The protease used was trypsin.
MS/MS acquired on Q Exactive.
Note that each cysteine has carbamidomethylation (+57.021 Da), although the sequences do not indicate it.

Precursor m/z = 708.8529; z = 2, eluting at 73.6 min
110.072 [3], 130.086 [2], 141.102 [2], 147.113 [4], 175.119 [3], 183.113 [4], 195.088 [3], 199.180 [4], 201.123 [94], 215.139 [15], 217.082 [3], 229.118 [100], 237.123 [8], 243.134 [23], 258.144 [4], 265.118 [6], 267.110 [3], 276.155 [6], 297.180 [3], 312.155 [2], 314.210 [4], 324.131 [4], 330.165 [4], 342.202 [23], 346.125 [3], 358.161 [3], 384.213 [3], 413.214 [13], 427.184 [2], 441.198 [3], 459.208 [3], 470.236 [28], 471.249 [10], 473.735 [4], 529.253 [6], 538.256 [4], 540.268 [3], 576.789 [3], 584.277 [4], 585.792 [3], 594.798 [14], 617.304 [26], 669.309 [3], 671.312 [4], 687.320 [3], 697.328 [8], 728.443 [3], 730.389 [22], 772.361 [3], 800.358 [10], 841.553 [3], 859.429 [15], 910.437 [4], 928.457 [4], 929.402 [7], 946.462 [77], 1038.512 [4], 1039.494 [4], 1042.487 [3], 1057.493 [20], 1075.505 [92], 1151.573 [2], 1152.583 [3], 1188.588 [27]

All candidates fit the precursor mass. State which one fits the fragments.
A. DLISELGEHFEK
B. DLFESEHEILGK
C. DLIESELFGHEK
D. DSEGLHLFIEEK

Candidate C. Match counts for b and y ions: 9 for A, 4 for B, 17 for C and 2 for D.

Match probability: 99%
Ion assignments:
| m/z | ion |
|---|---|
| 147.113 | y1 |
| 276.155 | y2 |
| 413.214 | y3 |
| 470.236 | y4 |
| 617.304 | y5 |
| 730.389 | y6 |
| 859.429 | y7 |
| 946.462 | y8 |
| 473.735 | y8^2+ |
| 1075.505 | y9 |
| 538.256 | y9^2+ |
| 1188.588 | y10 |
| 594.798 | y10^2+ |
| 229.118 | b2 |
| 342.202 | b3 |
| 471.249 | b4 |
| 687.320 | b6 |
| 130.086 | y1-NH3 |
| 258.144 | y2-H2O |
| 928.457 | y8-H2O |
| 1057.493 | y9-H2O |
| 529.253 | y9-H2O^2+ |
| 585.792 | y10-H2O^2+ |
| 540.268 | b5-H2O |
| 669.309 | b6-H2O |
| 201.123 | a2 |
| 314.210 | a3 |
| 195.088 | int GH |
| 215.139 | int IE-CO |
| 217.082 | int ES |
| 243.134 | int IE |
| 267.110 | int HE |
| 312.155 | int IES-H2O |
| 324.131 | int GHE |
| 330.165 | int IES |
| 346.125 | int ESE |
| 459.208 | int IESE |
| 110.072 | imm. H |